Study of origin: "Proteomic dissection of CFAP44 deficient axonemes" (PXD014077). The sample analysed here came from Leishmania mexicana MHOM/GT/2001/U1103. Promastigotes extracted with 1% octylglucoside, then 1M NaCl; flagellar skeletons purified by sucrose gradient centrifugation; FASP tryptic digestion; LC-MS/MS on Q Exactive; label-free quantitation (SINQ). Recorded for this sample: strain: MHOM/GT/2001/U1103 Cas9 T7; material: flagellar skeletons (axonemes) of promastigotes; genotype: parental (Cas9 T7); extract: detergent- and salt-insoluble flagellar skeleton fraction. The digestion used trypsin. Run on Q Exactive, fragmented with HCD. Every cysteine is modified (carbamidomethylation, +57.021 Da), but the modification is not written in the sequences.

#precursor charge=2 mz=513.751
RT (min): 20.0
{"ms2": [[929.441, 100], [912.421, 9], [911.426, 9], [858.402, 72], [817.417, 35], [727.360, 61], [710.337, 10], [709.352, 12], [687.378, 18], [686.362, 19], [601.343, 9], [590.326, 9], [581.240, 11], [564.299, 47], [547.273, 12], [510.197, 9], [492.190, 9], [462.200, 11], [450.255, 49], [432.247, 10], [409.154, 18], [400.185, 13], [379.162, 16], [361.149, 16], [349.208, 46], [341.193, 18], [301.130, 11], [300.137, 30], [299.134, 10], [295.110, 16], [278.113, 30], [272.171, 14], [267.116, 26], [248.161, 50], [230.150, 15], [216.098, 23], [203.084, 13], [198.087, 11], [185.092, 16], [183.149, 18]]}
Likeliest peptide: PAMYNTTTK
Estimated confidence: near certain, 99%
Modifications: none; Elemental formula: C44H71N11O15S; Calculated monoisotopic mass: 1025.4852 Da; Share of listed intensity explained: 75%; Protein: Microtubule-associated protein (LMXM_05_0380, E9AKE4); Measured neutral mass: 1025.487 Da; Residues whose order the peaks leave open: T8-K9
Annotation: 198.087: int NT-H2O, 203.084: int AM, 216.098: int NT, 230.150: y2-H2O, 248.161: y2, 267.116: int MY-CO, 278.113: int YN, 295.110: int MY, 300.137: b3, 349.208: y3, 361.149: int YNT-H2O, 379.162: int YNT, 409.154: int MYN, 432.247: y4-H2O, 450.255: y4, 547.273: y5-NH3, 564.299: y5, 709.352: y6-H2O, 710.337: y6-NH3, 727.360: y6, 858.402: y7, 911.426: y8-H2O, 912.421: y8-NH3, 929.441: y8